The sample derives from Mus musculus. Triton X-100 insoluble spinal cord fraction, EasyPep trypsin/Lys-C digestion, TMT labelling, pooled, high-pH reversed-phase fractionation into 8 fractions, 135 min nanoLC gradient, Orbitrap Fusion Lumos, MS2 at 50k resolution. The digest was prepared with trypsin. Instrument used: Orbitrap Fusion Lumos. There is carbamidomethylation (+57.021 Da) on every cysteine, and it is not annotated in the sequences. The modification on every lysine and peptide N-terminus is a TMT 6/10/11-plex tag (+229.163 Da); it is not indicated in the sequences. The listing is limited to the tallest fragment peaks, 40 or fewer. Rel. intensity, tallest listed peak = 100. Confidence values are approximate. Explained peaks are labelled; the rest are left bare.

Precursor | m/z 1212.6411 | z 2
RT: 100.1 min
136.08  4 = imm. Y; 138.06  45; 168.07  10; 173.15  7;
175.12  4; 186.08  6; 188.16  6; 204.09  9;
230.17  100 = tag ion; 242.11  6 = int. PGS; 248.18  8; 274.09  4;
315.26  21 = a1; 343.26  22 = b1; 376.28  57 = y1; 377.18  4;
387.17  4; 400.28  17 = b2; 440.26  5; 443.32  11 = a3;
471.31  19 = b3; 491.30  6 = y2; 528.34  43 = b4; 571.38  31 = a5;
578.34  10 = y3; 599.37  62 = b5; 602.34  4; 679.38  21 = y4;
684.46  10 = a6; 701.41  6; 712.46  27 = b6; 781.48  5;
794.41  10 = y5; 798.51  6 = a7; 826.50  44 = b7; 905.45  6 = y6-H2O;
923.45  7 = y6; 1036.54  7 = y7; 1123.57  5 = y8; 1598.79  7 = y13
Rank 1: LGAGALNPGSYASLEDTSDK
Confidence: 99%
Modifications: only the fixed ones | Calculated mass: 2423.2586 Da | Cleavages seen: 15 of 19 | Protein match: CLIP-associating protein 2 (Clasp2, Q8BRT1) | Position in protein: 401-420 | Protein's organism: Mus musculus